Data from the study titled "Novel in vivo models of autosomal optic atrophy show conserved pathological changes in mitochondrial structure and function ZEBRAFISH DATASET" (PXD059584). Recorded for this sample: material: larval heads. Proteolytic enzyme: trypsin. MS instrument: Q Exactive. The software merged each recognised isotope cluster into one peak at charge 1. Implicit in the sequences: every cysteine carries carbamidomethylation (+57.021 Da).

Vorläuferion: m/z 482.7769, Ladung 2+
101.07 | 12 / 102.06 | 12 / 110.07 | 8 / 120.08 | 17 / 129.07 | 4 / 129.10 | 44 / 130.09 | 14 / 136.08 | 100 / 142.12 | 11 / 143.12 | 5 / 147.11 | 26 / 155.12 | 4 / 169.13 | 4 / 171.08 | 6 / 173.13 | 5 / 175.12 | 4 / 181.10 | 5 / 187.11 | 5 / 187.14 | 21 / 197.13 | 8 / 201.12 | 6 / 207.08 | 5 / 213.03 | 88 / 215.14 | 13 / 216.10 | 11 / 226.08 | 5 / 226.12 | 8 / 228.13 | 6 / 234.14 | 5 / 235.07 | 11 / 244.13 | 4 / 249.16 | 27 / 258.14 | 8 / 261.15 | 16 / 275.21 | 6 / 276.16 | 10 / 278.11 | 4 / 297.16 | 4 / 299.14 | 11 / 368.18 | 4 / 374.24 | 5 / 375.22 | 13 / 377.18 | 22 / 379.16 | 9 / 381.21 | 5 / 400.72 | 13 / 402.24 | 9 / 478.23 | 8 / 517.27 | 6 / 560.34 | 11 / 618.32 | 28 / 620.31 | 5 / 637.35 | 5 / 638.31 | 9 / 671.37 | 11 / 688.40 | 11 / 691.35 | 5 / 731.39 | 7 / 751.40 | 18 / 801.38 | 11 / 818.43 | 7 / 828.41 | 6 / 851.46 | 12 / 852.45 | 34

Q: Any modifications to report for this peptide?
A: No modification to report.

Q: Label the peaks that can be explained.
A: 101.07 = imm. Q; 129.10 = y1-H2O; 130.09 = y1-NH3; 136.08 = imm. Y; 147.11 = y1; 244.13 = y2-NH3; 249.16 = a2; 261.15 = y2; 374.24 = y3; 379.16 = int YQS; 478.23 = int YQSV; 560.34 = y5; 671.37 = y6-NH3; 688.40 = y6; 818.43 = b7; 851.46 = y7

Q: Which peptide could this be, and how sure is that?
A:
#1 IYQSVINK | firm, 98%

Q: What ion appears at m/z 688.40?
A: The m/z 688.40 peak is y6, meaning the last 6 residues (QSVINK), charge 1+.

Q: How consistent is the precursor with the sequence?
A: The computed m/z is 482.7767; the error is therefore +0.3 ppm.

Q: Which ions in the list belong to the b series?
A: b7.